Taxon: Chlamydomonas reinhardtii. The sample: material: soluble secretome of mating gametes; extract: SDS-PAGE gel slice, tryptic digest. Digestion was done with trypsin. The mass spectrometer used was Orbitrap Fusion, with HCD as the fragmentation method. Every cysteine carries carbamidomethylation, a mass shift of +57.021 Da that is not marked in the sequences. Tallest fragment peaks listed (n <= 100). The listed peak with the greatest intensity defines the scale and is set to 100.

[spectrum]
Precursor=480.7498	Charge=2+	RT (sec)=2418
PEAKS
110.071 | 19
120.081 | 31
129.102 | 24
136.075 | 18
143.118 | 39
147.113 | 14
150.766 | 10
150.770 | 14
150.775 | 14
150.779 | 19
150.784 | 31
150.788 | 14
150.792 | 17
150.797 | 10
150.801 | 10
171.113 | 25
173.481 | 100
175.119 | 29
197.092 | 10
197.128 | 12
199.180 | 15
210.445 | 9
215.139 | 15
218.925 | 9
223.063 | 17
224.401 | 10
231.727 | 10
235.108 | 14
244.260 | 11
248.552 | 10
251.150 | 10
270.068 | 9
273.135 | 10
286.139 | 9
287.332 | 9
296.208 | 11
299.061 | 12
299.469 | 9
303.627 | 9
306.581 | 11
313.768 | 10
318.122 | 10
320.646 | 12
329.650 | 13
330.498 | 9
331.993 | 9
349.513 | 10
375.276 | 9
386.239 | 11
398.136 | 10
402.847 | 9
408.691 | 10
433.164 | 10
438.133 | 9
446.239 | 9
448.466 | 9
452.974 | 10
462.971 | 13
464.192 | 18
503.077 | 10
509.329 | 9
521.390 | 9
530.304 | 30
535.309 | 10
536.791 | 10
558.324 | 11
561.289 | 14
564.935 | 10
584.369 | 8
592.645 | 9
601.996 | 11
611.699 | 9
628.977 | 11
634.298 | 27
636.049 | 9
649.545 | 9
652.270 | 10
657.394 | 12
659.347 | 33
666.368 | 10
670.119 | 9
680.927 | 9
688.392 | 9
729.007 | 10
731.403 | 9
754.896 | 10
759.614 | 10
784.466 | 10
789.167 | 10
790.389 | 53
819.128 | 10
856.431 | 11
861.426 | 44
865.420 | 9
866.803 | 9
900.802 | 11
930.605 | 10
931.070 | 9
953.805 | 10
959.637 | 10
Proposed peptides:
  VAMENLQR - 0.99
Modified residues: none | Molecular formula: C39H69N13O13S | Calculated monoisotopic mass: 959.4859 Da | Mass error: -0.8 ppm | Intensity explained: 18% | Bonds covered: 5 of 7 | From protein: Ribosome-binding factor A (CHLRE_02g145000v5, A0A2K3E3V8) | Taxon: Chlamydomonas reinhardtii | Measured neutral mass: 959.485 Da
Identified fragments: 143.12: a2; 171.11: b2; 175.12: y1; 530.30: y4; 659.35: y5; 790.39: y6; 861.43: y7